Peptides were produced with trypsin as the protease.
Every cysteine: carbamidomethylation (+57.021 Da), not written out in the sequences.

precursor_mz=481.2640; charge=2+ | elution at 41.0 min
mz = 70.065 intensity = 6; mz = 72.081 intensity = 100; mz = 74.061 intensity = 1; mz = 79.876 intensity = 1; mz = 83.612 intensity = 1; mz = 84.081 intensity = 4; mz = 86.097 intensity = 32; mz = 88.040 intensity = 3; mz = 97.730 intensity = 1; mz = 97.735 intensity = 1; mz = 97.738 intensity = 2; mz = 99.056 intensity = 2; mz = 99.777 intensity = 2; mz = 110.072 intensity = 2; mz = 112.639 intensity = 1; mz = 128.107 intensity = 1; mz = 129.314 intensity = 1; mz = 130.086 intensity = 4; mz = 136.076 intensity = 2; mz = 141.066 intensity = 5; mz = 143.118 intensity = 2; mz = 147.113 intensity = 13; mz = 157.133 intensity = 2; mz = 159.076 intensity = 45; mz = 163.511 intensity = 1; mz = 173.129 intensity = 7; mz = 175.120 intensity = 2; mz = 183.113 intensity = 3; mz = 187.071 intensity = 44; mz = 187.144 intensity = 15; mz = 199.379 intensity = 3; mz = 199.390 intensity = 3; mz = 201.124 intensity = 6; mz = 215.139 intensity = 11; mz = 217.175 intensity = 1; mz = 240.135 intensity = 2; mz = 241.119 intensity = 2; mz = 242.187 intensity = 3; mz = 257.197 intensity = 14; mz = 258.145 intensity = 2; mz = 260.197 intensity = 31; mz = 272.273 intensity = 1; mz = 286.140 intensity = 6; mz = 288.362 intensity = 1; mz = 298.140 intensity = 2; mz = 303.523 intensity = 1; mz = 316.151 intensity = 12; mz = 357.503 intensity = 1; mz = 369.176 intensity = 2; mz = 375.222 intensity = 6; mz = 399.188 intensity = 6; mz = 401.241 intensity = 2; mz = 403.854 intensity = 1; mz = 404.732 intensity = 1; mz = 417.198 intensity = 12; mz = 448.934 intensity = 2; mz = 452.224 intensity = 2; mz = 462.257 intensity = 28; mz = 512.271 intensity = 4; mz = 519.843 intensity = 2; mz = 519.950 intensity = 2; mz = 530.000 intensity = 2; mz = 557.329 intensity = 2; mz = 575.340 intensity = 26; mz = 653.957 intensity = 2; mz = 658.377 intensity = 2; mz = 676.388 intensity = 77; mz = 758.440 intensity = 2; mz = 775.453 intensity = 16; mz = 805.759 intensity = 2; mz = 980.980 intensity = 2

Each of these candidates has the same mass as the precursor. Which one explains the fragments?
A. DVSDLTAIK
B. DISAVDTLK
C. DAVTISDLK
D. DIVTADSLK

The answer is C, DAVTISDLK.

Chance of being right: 99%
Interpreted peaks: 72.081 -> imm(V) | 74.061 -> imm(T) | 84.081 -> imm(K-NH3) | 86.097 -> imm(L/I) | 88.040 -> a1 | 130.086 -> y1-NH3 | 147.113 -> y1 | 159.076 -> a2 | 173.129 -> internal-VT-CO | 183.113 -> internal-VT-H2O | 187.071 -> b2 | 187.144 -> internal-TI-CO | 201.124 -> internal-VT | 215.139 -> internal-TI | 242.187 -> y2-H2O | 258.145 -> a3 | 260.197 -> y2 | 286.140 -> b3 | 298.140 -> internal-ISD-H2O | 316.151 -> internal-ISD | 369.176 -> b4-H2O | 375.222 -> y3 | 401.241 -> internal-VTIS | 417.198 -> internal-TISD | 462.257 -> y4 | 557.329 -> y5-H2O | 575.340 -> y5 | 658.377 -> y6-H2O | 676.388 -> y6 | 775.453 -> y7